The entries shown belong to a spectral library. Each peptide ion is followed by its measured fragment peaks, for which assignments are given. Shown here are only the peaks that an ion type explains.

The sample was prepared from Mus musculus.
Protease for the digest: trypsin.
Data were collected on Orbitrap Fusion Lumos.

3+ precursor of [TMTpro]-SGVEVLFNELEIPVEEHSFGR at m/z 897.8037
110.0707 6 imm(H)
120.0802 21 imm(F)
169.1329 6 PV-CO internal
175.1182 5 y1+
197.1276 6 PV internal
215.1383 4 EL-CO internal
226.0814 6 NE-H2O internal
243.1328 5 EL internal
244.0918 9 NE internal
262.1177 9 FN internal
305.2133 6 tag ion
391.1601 6 FNE internal
392.2449 4 b1+
449.2669 4 b2+
466.2395 5 y4+
520.3400 4 a3+
548.3347 15 b3+
603.2985 15 y5+
677.3770 78 b4+
732.3405 11 y6+
748.4495 6 a5+
776.4451 100 b5+
861.3813 12 y7+
889.5286 62 b6+
960.4498 10 y8+
1036.5973 14 b7+
1040.4781 6 y9-NH3+
1057.5023 100 y9+
1150.6379 4 b8+
1170.5863 15 y10+
1279.6805 19 b9+
1281.6138 4 y11-H2O+
1299.6283 17 y11+
1412.7107 8 y12+
P(correct): 99%

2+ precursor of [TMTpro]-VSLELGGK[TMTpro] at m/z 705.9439
305.2136 64 tag ion
376.2871 18 a1+
404.2818 33 b1+
451.3190 100 y1+
491.3139 19 b2+
508.3405 10 y2+
565.3616 24 y3+
678.4455 14 y4+
733.4375 37 b4+
807.4887 11 y5+
1410.8774 32 p+
P(correct): 99%

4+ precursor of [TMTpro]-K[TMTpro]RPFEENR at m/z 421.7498
112.0867 18 imm(R-NH3)
120.0805 19 imm(F)
158.0921 28 y1-NH3+
175.1186 79 y1+
272.1348 27 y2-NH3+
289.1615 61 y2+
305.2139 63 tag ion
418.2037 24 y3+
547.2459 21 y4+
694.3138 24 y5+
737.5153 15 b1+
774.3404 15 y6-NH3+
791.3659 100 y6+
876.5894 25 b2-NH3+
930.4386 17 y7-NH3+
P(correct): 99%

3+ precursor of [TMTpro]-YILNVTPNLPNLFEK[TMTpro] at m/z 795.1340
120.0803 39 imm(F)
136.0753 13 imm(Y)
184.1075 12 PN-CO internal
212.1024 95 PN internal
305.2137 31 tag ion
325.1863 36 PNL internal
451.3189 71 y1+
468.2768 48 b1+
553.3655 9 a2+
580.3610 36 y2+
581.3609 77 b2+
694.4442 51 b3+
727.4294 48 y3+
780.4920 8 a4+
808.4867 100 b4+
840.5114 12 y4+
879.5577 18 a5+
907.5543 47 b5+
990.5871 11 b6-H2O+
1008.6015 49 b6+
1051.6068 47 y6+
P(correct): 99%

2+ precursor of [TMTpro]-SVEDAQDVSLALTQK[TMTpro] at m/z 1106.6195
244.0919 10 QD internal
305.2138 63 tag ion
364.2508 9 a1+
392.2456 56 b1+
451.3193 65 y1+
463.3188 11 a2+
473.3034 10 b2-H2O+
491.3140 28 b2+
562.3512 11 y2-NH3+
579.3774 28 y2+
620.3564 38 b3+
680.4248 47 y3+
735.3829 99 b4+
793.5090 26 y4+
806.4197 40 b5+
864.5446 17 y5+
934.4770 24 b6+
1049.5033 100 b7+
1064.6597 18 y7+
1148.5725 27 b8+
1163.7347 9 y8+
1217.5957 19 b9-H2O+
1235.6023 26 b9+
1330.6752 17 b10-H2O+
1348.6869 11 b10+
1419.7235 18 b11+
P(correct): 99%

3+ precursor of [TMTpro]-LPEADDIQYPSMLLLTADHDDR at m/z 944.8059
110.0709 14 imm(H)
136.0753 29 imm(Y)
167.0812 7 PS-H2O internal
175.1184 26 y1+
185.0915 9 PS internal
227.1020 7 PE internal
253.0927 7 DH internal
290.1452 26 y2+
298.1212 9 PSM-H2O internal
302.0975 6 ADD internal
305.2138 17 tag ion
316.1318 10 PSM internal
390.3026 21 a1+
413.1666 11 PEAD internal
418.2975 100 b1+
429.2154 9 PSML internal
528.1923 19 PEADD internal
542.2305 51 y4+
542.2975 6 PSMLL internal
644.3923 35 b3+
715.4283 7 b4+
728.2939 8 y6+
829.3416 20 y7+
830.4550 10 b5+
942.4247 19 y8+
1055.5081 18 y9+
1058.5662 21 b7+
1168.5920 9 y10+
1186.6243 22 b8+
1386.6635 11 y12+
1465.7009 6 y13-H2O+
1483.7131 40 y13+
1646.7733 8 y14+
P(correct): 99%